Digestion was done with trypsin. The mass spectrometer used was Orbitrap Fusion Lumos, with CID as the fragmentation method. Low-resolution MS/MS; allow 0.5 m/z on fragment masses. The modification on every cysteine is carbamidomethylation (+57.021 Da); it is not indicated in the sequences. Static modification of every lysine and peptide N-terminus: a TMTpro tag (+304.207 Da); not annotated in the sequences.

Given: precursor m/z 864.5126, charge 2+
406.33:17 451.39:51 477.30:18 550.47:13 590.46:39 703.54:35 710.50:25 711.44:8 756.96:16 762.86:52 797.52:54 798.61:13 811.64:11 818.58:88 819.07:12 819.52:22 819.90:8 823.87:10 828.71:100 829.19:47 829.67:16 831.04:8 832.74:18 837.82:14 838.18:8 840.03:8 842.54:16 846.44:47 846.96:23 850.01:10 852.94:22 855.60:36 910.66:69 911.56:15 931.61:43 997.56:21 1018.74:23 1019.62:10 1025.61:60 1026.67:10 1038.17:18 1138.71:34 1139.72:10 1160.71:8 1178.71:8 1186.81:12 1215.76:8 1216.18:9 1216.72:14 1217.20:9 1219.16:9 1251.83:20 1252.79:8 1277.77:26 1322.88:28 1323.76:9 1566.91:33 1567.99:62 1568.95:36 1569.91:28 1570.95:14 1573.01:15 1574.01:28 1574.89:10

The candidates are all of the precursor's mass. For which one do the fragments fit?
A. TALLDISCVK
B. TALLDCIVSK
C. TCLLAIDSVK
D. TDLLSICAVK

It's A: TALLDISCVK.

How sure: 99%
Annotated peaks: b(1) = 406.33, y(1) = 451.39, b(2) = 477.30, y(2) = 550.47, b(3) = 590.46, b(4) = 703.54, y(3) = 710.50, y(3) 13C = 711.44, y(4) = 797.52, y(4) 13C = 798.61, b(5) = 818.58, precursor-H2O++ = 855.60, y(5) = 910.66, y(5) 13C = 911.56, b(6) = 931.61, b(7) = 1018.74, b(7) 13C = 1019.62, y(6) = 1025.61, y(6) 13C = 1026.67, y(7) = 1138.71, y(7) 13C = 1139.72, b(8)-H2O = 1160.71, b(8) = 1178.71, y(8) = 1251.83, y(8) 13C = 1252.79, b(9) = 1277.77, y(9) = 1322.88, y(9) 13C = 1323.76